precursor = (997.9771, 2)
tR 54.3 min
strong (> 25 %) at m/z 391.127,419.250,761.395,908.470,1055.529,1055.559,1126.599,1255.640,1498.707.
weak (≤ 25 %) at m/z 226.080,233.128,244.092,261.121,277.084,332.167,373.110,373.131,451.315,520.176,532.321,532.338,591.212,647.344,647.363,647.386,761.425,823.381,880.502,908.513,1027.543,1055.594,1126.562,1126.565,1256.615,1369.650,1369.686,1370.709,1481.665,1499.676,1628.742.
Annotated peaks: 419.250 is b1 +[iTRAQ8plex]-N | 532.338 is b2 +I | 647.363 is b3 +D | 761.395 is b4 +N | 908.470 is b5 +F | 1055.559 is b6 +F | 1126.599 is b7 +A | 1255.640 is b8 +E | 1369.686 is b9 +N | 1498.707 is b10 +E | 1481.665 is b10-NH3 | 1628.742 is b11-NH3 | 1027.543 is a6 | 226.080 is EN-H2O internal | 244.092 is EN internal | 277.084 is EM[Oxidation] internal | 373.131 is ENE internal | 391.127 is NEM[Oxidation] internal
Likeliest peptide: [iTRAQ8plex]-NIDNFFAENEM[Oxidation]LAF
How sure: very high, 99%
Competing matches: -
PTMs: an iTRAQ 8-plex tag on the N-terminus and oxidation on M11 | Elemental formula: C83[13C]7H131N20[15N]O28S | Intensity explained: 67% | Taxon: Arachis hypogaea | Measured neutral mass: 1993.940 Da | Order not shown by the fragments: M11-F14

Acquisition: Species sampled: Arachis hypogaea. Recorded for this sample: run type: fraction series; material: shell; extract: high-pH reversed-phase peptide fraction; itraq channels: mixed treatment conditions. Enzymatic digestion was performed using trypsin. Note that the instrument was TripleTOF 5600.